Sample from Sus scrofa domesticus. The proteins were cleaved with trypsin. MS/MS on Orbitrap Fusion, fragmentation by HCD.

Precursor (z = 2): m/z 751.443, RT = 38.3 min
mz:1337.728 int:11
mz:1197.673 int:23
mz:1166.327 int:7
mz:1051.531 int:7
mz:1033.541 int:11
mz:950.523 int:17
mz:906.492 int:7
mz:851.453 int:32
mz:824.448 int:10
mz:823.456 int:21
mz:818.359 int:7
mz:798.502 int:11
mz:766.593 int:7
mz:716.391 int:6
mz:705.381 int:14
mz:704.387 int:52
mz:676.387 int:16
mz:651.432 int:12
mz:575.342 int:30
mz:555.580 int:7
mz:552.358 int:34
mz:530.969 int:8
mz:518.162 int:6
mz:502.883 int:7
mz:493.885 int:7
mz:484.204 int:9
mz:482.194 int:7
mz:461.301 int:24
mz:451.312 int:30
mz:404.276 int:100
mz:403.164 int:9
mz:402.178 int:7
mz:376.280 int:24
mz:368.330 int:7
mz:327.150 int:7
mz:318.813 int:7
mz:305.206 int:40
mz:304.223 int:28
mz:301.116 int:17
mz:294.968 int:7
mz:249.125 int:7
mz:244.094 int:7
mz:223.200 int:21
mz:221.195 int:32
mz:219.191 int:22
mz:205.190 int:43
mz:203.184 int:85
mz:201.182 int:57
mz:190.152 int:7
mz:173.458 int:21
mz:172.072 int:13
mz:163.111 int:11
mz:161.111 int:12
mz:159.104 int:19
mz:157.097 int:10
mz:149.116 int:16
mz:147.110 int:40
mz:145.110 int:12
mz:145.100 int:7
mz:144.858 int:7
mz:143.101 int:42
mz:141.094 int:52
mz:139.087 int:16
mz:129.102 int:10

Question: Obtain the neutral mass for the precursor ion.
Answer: Take the m/z, subtract 1.00728, multiply what remains by 2, and you get 1500.871 Da.

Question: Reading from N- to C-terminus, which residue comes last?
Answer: Lysine [K].

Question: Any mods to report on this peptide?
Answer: Yes, the peptide bears an iTRAQ 8-plex tag on the N-terminus and an iTRAQ 8-plex tag on K8.

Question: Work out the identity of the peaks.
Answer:
mz,ion
451.31,y1
552.36,y2
651.43,y3
798.50,y4
404.28,b1
461.30,b2
575.34,b3
704.39,b4
851.45,b5
950.52,b6
376.28,a1
676.39,a4
823.46,a5
301.12,GNE internal

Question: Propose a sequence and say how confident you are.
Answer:
* (itraq8)-VGNEFVTK(itraq8)	very high, 99%

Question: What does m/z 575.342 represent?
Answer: m/z 575.342 is labelled b3, which refers to the first 3 residues (VGN), charge 1+.